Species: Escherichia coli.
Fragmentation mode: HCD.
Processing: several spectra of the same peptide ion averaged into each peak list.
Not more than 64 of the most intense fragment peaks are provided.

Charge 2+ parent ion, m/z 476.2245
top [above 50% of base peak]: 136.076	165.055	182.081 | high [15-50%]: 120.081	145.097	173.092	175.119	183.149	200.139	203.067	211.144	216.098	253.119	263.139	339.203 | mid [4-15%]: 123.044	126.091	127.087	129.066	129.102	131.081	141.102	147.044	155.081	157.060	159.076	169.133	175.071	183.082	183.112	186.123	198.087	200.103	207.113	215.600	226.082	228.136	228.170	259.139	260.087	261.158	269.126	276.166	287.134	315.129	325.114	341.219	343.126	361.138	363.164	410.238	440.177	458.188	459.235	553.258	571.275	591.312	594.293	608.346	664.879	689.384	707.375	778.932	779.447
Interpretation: SDGTPLQAY
Posterior probability: 99%
Modified residues: none | Calculated mass: 950.4345 Da | Matched intensity: 40% | Bond coverage: 7 of 8 | Order taken from the database: S1-D2
Peak labels:
- imm Y, 136.076
- a2, 175.071
- y1, 182.081
- y1+i, 183.082
- b2, 203.067
- y2, 253.119
- b3, 260.087
- int. PLQ, 339.203
- b4-H2O, 343.126
- b4, 361.138
- y3-H2O, 363.164
- int. PLQA, 410.238
- b5-H2O, 440.177
- b5, 458.188
- b6-H2O, 553.258
- b6, 571.275
- y5, 591.312